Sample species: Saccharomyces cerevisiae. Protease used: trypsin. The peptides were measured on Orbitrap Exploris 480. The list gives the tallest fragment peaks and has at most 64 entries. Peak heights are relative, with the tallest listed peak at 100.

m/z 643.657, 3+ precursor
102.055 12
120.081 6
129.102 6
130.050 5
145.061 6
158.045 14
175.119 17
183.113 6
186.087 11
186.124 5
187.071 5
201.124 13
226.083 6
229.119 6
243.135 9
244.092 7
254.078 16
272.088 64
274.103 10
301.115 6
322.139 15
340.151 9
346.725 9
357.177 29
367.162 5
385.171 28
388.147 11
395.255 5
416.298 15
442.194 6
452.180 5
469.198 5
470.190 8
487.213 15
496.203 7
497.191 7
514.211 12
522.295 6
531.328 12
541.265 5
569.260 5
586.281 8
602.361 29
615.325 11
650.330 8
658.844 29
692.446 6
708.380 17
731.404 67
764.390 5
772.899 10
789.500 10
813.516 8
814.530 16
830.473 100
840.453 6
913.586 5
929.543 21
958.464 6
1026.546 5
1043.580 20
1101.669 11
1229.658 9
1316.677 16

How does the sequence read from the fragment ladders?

The 3+ precursor at m/z 643.657 corresponds to a neutral mass of 1927.949 Da.

y ladder, starting at 19.018 for water plus a proton, read from the C-terminus:
y1 175.119: +156.101 = R
y3 416.298: +241.179 = a gap that may be K + L/I (this step gives no order)
y4 531.328: +115.030 = D
y5 602.361: +71.033 = A
y6 731.404: +129.043 = E
y7 830.473: +99.069 = V
y8 929.543: +99.070 = V
y9 1043.580: +114.037 = N
y ion 1229.658: +186.078 = a gap that may be W, or A + D, or E + G (this step gives no order)
y ion 1316.677: +87.019 = S
From the last y ion up to MH+: 612.28 = a stretch of undetermined residues

The b ions, taken from the N-terminus, build up from a proton (1.007):
b1 158.045: +157.038 = E with the terminal +27.99
b2 272.088: +114.043 = N
b3 385.171: +113.083 = L/I
b4 514.211: +129.040 = E

From b 514.211, y 1316.677 and the neutral mass: 99.08 = V

So far the sequence reads [Formyl]-ENLEVS<186.078>NVVEAD<241.179>R, with masses in place of the unread parts. L = Leu or Ile.

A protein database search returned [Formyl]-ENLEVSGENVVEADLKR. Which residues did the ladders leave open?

186.078: GE, 186.064 by calculation
241.179: LK, 241.179 by calculation
The whole peptide comes to 1927.949 Da, against 1927.949 measured.

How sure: very likely, 85%
Labelled peaks:
* 102.055 = immonium E
* 130.050 = a1
* 145.061 = internal SG
* 158.045 = b1
* 175.119 = y1
* 187.071 = internal GE
* 201.124 = internal EV-CO
* 229.119 = internal EV
* 243.135 = internal LE
* 244.092 = a2
* 254.078 = b2-H2O
* 272.088 = b2
* 274.103 = internal SGE
* 301.115 = internal GEN
* 357.177 = a3
* 367.162 = b3-H2O
* 385.171 = b3
* 388.147 = internal SGEN
* 416.298 = y3
* 496.203 = b4-H2O
* 497.191 = b4-NH3
* 514.211 = b4
* 522.295 = y9++
* 531.328 = y4
* 602.361 = y5
* 615.325 = y11++
* 650.330 = y12-NH3++
* 658.844 = y12++
* 708.380 = y13++
* 731.404 = y6
* 764.390 = y14-NH3++
* 772.899 = y14++
* 830.473 = y7
* 929.543 = y8
* 1043.580 = y9
* 1229.658 = y11
* 1316.677 = y12